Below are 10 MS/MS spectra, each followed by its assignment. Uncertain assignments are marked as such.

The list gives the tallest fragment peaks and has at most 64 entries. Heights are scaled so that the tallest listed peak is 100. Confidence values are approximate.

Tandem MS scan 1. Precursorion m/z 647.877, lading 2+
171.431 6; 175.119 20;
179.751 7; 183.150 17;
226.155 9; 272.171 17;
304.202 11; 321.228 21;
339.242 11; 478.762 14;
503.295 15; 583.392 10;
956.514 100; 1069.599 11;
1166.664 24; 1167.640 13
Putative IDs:
1. KPIPLQDQTVR | 99%
Peaks accounted for:
175.119 → y1+
226.155 → b2+
321.228 → b3-H2O+
339.242 → b3+
478.762 → y8++
503.295 → y4+
956.514 → y8+
1069.599 → y9+
1166.664 → y10+

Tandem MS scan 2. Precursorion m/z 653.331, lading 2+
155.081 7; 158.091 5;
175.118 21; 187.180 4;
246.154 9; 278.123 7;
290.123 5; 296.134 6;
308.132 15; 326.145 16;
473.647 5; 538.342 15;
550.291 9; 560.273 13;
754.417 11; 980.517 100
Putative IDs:
1. TSHPETDILHR | 90%
Peaks accounted for:
158.091 → y1-NH3+
175.118 → y1+
308.132 → b3-H2O+
326.145 → b3+
538.342 → y4+
754.417 → y6+
980.517 → y8+

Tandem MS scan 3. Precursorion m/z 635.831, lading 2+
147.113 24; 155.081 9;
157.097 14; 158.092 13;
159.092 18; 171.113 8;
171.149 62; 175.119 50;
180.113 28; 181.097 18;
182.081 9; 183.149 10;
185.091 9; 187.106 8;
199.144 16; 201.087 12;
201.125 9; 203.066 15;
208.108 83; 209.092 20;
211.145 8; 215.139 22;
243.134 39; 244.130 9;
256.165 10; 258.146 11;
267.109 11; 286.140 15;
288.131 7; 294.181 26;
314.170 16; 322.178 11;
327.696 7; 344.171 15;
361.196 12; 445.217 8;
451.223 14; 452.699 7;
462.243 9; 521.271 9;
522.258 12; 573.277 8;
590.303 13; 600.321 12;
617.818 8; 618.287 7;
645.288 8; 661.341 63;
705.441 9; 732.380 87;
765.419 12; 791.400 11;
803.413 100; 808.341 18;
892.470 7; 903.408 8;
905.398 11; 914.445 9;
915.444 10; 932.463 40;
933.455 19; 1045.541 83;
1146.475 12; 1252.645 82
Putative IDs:
1. QPLEAAAQTWR | 99%
Peaks accounted for:
158.092 → y1-NH3+
159.092 → immonium W
175.119 → y1+
183.149 → int(PL-CO)
201.087 → int(EA)
208.108 → b2-H2O+
209.092 → b2-NH3+
211.145 → int(PL)
215.139 → int(LE-CO)
243.134 → int(LE)
288.131 → int(TW)
314.170 → int(LEA)
322.178 → b3-NH3+
344.171 → y2-NH3+
361.196 → y2+
445.217 → y3-NH3+
451.223 → b4-NH3+
462.243 → y3+
521.271 → b5-H2O+
522.258 → b5-NH3+
573.277 → y4-NH3+
590.303 → y4+
661.341 → y5+
732.380 → y6+
791.400 → b8-H2O+
803.413 → y7+
914.445 → y8-H2O+
915.444 → y8-H2O+ iso1
932.463 → y8+
1045.541 → y9+

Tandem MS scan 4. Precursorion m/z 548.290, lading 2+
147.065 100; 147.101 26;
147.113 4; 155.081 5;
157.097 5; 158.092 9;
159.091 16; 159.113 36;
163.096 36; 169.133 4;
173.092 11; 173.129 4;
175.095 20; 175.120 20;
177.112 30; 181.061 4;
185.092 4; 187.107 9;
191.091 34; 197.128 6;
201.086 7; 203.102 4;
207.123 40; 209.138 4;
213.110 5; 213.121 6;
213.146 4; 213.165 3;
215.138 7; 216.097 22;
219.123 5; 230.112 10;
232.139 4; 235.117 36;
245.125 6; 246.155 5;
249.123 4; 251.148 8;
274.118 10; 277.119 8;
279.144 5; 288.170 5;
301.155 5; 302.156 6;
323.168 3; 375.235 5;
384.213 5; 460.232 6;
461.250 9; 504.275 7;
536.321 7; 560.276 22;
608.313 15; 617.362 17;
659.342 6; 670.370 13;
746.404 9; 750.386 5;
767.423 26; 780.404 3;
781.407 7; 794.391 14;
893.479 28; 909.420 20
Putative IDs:
1. TTFEIEISR | 90%
Peaks accounted for:
158.092 → y1-NH3+
175.120 → y1+
185.092 → b2-H2O+
203.102 → b2+
245.125 → y2-NH3+
375.235 → y3+
504.275 → y4+
617.362 → y5+
746.404 → y6+
893.479 → y7+

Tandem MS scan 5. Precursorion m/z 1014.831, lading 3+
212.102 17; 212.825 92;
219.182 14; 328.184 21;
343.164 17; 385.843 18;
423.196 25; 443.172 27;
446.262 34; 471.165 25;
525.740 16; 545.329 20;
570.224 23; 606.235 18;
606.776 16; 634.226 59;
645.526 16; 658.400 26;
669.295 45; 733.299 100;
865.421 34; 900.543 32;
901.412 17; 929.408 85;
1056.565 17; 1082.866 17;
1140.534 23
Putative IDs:
1. ADRAGVLAGHDNRVSCLGVTDDGM(ox)AVASVLG | 60%
2. something unlisted | 40%
Peaks accounted for:
446.262 → y5+
545.329 → y6+
1140.534 → b23++

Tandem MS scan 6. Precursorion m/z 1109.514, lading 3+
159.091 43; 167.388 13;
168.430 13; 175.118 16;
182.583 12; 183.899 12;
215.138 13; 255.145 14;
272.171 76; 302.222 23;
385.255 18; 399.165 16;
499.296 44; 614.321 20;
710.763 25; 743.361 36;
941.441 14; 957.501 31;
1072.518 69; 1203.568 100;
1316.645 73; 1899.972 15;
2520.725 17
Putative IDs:
1. CTNTLACLNLDTM(ox)AWETILMDTLEDNIPR | 90%
Peaks accounted for:
159.091 → immonium W
175.118 → y1+
215.138 → int(TL)
255.145 → y2-NH3+
272.171 → y2+
385.255 → y3+
499.296 → y4+
614.321 → y5+
743.361 → y6+
957.501 → y8+
1072.518 → y9+
1203.568 → y10+
1316.645 → y11+

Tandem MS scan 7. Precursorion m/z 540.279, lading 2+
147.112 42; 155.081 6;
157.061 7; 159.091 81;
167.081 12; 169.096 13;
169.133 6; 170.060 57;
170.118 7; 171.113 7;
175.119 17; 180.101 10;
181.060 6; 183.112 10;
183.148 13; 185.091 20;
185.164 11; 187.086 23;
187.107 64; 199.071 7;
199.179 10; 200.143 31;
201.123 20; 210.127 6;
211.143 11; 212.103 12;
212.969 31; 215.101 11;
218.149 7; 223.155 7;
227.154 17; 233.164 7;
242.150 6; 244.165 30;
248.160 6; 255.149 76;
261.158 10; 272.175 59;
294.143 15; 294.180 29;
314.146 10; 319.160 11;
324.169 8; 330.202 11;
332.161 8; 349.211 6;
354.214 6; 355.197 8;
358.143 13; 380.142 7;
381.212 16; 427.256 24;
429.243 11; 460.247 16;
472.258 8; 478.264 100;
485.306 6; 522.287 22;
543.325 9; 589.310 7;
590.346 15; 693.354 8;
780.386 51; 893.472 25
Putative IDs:
1. WLSSQPSFK | 99%
Peaks accounted for:
147.112 → y1+
159.091 → immonium W
272.175 → a2+
294.180 → y2+
314.146 → int(PSF-H2O)
332.161 → int(PSF)
381.212 → y3+
478.264 → y4+
693.354 → y6+
780.386 → y7+
893.472 → y8+

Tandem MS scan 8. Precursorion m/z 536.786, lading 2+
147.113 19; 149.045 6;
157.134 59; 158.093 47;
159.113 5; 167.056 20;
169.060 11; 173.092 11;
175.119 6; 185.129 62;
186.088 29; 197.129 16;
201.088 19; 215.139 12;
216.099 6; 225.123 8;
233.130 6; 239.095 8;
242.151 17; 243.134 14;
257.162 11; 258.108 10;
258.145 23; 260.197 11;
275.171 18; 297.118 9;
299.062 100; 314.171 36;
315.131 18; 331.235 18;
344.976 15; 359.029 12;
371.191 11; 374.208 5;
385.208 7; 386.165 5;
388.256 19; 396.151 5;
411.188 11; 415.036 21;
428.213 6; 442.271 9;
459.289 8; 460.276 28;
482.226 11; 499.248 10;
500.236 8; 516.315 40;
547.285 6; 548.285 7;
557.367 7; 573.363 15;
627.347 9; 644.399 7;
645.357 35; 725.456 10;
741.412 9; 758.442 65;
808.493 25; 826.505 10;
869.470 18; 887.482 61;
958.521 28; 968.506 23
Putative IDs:
1. NAENAIEALK | 99%
Peaks accounted for:
147.113 → y1+
158.093 → a2+
169.060 → b2-NH3+
186.088 → b2+
260.197 → y2+
297.118 → b3-H2O+
314.171 → int(AIE)
315.131 → b3+
331.235 → y3+
385.208 → int(AIEA)
386.165 → int(AENA)
428.213 → int(ENAI)
442.271 → y4-H2O+
460.276 → y4+
573.363 → y5+
644.399 → y6+
741.412 → y7-NH3+
758.442 → y7+
869.470 → y8-H2O+
887.482 → y8+
958.521 → y9+

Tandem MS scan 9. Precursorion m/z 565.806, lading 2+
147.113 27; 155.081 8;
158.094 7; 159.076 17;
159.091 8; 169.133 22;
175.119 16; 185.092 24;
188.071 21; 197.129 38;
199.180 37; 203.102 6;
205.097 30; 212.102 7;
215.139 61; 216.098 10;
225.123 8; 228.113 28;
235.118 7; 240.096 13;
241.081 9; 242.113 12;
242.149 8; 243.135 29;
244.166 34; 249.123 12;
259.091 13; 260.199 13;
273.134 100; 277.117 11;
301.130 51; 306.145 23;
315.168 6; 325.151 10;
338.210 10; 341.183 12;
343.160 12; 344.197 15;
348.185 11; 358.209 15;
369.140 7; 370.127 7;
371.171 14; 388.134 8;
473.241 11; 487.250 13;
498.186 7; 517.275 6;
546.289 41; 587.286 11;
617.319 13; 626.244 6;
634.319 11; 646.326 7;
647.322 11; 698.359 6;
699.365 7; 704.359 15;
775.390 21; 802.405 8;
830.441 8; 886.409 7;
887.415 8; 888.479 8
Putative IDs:
1. ELLASAPTGSGK | 99%
Peaks accounted for:
147.113 → y1+
215.139 → a2+
225.123 → b2-H2O+
243.135 → b2+
338.210 → b3-H2O+
343.160 → int(PTGS)
348.185 → y4+
546.289 → y6+
617.319 → y7+
704.359 → y8+
775.390 → y9+
888.479 → y10+

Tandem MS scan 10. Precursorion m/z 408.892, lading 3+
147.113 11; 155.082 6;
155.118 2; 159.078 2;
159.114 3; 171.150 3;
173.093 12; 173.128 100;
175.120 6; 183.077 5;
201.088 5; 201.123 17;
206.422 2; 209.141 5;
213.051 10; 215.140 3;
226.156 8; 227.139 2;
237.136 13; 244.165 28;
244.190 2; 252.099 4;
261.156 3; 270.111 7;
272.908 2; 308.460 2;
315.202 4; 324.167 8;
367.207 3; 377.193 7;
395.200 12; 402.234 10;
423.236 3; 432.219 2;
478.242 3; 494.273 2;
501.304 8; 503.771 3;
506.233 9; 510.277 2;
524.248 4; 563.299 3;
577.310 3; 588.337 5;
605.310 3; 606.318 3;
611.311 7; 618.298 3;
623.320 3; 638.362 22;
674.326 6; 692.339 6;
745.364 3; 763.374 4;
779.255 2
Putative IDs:
1. SIEASVHVSAPK | 99%
Peaks accounted for:
147.113 → y1+
173.093 → int(EA-CO)
173.128 → a2+
183.077 → int(EA-H2O)
201.088 → int(EA)
201.123 → b2+
209.141 → int(VH-CO)
226.156 → y2-H2O+
227.139 → y2-NH3+
237.136 → int(VH)
244.165 → y2+
315.202 → y3+
324.167 → int(SVH)
395.200 → int(ASVH)
402.234 → y4+
423.236 → int(SVHV)
501.304 → y5+
503.771 → y10-H2O++
638.362 → y6+

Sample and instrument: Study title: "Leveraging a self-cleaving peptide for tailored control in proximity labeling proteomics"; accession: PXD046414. Sample source (organism): Homo sapiens. Digestion of the proteins employed trypsin. Tandem mass spectra were obtained on Q Exactive HF. Fragment peaks have been charge-reduced to 1+ wherever their charge could be determined.